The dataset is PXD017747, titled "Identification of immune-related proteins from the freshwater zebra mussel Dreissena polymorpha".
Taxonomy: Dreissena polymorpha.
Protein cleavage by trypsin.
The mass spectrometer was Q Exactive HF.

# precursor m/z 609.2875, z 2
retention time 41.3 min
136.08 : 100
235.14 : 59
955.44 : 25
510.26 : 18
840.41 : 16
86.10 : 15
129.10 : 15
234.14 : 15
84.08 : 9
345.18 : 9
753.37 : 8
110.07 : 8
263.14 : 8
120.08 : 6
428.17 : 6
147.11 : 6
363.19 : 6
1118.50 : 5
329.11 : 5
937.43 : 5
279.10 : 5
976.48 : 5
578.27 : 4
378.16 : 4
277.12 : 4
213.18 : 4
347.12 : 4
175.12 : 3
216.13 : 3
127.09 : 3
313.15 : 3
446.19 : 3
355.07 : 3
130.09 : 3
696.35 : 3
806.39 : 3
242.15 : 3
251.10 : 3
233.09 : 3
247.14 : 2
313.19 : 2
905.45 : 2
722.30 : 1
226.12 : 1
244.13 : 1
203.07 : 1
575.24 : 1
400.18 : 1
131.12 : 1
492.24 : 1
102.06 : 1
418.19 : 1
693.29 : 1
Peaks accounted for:
  147.11 y1
  234.14 y2
  363.19 y3
  510.26 y4
  696.35 y6
  753.37 y7
  840.41 y8
  955.44 y9
  1118.50 y10
  263.14 b2
  378.16 b3
  129.10 y1-H2O
  130.09 y1-NH3
  216.13 y2-H2O
  345.18 y3-H2O
  492.24 y4-H2O
  937.43 y9-H2O
  235.14 a2
  203.07 internal DS
  226.12 internal GSV-H2O
  244.13 internal GSV
  247.14 internal VF
  251.10 internal YD-CO
  277.12 internal FE
  279.10 internal YD
  347.12 internal DSGS
  84.08 K-NH3 immonium
  102.06 E immonium
  120.08 F immonium
  136.08 Y immonium
Possible sequences: {"VYDSGSVFESK": 0.99}
Theoretical neutral mass: 1216.5612 Da | Mass error: -0.6 ppm | Intensity explained: 81% | Neutral mass: 1216.560 Da | Stretches of unproven order: S6-V7